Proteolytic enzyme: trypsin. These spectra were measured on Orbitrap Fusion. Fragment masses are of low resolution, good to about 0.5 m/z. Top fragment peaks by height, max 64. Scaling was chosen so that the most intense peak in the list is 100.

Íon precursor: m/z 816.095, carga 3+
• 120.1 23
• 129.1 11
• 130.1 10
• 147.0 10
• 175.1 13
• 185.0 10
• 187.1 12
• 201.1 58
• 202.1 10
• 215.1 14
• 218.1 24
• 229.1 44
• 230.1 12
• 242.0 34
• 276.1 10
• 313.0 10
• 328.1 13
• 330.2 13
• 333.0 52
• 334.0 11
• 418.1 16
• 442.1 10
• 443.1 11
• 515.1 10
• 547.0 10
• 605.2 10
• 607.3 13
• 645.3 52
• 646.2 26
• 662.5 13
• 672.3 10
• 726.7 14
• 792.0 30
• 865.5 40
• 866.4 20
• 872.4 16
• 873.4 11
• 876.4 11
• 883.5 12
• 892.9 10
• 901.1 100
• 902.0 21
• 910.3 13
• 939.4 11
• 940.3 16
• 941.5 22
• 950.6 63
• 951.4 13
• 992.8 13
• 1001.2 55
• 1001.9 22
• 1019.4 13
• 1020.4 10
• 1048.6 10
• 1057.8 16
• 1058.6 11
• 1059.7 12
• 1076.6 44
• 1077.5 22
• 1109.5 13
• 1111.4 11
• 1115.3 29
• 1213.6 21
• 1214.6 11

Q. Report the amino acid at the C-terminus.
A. That is arginine (R).

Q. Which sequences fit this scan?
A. GC(+57.02)DLTVAFLQQHGFNIPLLFR
How sure: confident, 99%

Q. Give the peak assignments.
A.
120.1 F immonium
175.1 y(1)+
218.1 b(2)+ or y(3)++
333.0 b(3)+
418.1 y(3)-NH3+ or a(4)+
547.0 b(5)+
607.3 y(10)++
645.3 y(5)+
792.0 y(13)++
865.5 y(14)++
872.4 y(7)+
873.4 y(7)+ iso1
901.1 y(15)++
950.6 y(16)++
1001.2 y(17)++
1019.4 y(8)+
1020.4 y(8)+ iso1
1048.6 y(18)-H2O++
1057.8 y(18)++
1076.6 y(9)+
1077.5 y(9)+ iso1
1115.3 y(19)++
1213.6 y(10)+
1214.6 y(10)+ iso1

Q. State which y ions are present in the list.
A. y1, y5, y7, y8, y9, y10, y13, y14, y15, y16, y17, y18 and y19.

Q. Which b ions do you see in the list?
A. b3 and b5.

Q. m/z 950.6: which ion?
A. The ion at m/z 950.6 is y(16)++, corresponding to the last 16 residues (VAFLQQHGFNIPLLFR), charge 2+.